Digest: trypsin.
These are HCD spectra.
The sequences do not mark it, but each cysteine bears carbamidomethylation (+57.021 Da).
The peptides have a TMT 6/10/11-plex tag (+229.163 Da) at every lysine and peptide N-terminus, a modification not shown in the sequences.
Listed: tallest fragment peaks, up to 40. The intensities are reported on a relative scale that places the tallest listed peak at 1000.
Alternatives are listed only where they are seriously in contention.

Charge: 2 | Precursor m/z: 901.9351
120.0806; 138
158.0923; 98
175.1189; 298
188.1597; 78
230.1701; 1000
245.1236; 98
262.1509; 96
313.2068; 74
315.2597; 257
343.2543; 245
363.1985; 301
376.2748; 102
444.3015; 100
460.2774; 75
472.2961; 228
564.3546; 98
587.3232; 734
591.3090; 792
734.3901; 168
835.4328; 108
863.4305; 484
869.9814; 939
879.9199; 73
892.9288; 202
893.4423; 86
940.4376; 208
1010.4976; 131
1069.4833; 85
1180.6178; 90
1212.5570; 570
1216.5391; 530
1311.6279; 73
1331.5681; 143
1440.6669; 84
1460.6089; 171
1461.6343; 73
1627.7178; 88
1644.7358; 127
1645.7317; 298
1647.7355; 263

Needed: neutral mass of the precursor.
Subtract 1.00728 from the m/z and multiply the result by 2: 1801.856 Da.

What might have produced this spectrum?
LEDFEFSDVETSR [very high]

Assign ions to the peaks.
cleaved tag 230.1701, y5 591.3090, b3 587.3232, b8 1212.5570, y10 1216.5391, b5 863.4305, y3 363.1985, y1 175.1189, a1 315.2597, b1 343.2543, b2 472.2961, y8 940.4376, p-H2O^2+ 892.9288, y12 1460.6089, b4 734.3901, y11 1331.5681, F immonium 120.0806, b6 1010.4976, a5 835.4328, a2 444.3015, y1-NH3 158.0923, y2-NH3 245.1236, y2 262.1509, y9 1069.4833, b10 1440.6669, b9 1311.6279

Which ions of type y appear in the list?
y1, y2, y3, y5, y8, y9, y10, y11 and y12.

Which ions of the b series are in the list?
b1, b2, b3, b4, b5, b6, b8, b9 and b10.

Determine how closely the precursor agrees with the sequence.
Theoretical m/z 901.9359; mass error -0.9 ppm.